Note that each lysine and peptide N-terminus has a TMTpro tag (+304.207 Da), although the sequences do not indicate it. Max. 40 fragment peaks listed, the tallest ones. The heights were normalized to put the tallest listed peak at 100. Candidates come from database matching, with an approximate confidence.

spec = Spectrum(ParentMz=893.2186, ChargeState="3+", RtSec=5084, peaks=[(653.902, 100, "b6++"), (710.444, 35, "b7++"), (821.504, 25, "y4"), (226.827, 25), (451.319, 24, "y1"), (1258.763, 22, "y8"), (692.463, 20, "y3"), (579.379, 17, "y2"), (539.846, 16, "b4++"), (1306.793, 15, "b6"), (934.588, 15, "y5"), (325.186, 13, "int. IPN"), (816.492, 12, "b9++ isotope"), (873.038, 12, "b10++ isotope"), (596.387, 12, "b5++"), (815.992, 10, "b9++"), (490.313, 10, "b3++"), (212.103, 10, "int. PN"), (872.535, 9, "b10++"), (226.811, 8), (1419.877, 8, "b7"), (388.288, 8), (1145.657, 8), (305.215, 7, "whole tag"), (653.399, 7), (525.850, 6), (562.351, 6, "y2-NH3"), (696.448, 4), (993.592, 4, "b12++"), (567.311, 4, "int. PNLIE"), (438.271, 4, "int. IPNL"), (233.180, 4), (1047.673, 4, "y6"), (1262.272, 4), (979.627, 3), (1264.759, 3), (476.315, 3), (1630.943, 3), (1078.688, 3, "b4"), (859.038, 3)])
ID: NKQVIDIPNLIELQK
Certainty: high
Monoisotopic mass: 2676.6360 Da
Bond coverage: 11 of 14
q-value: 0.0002
Source protein: DNA-directed RNA polymerase subunit beta (rpoB, Q6MJ09)
Protein positions: 30-44
Organism: Bdellovibrio bacteriovorus
Order taken from the database: N1-Q3, P8-N9

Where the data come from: The sample under study is from Bdellovibrio bacteriovorus HD100. Sample conditions: strain: HD100 and K-12 MG1655; material: cell pellet; genotype: wild type; medium: Ca/HEPES buffer. The peptides result from digestion with trypsin. Measured on Orbitrap Fusion Lumos.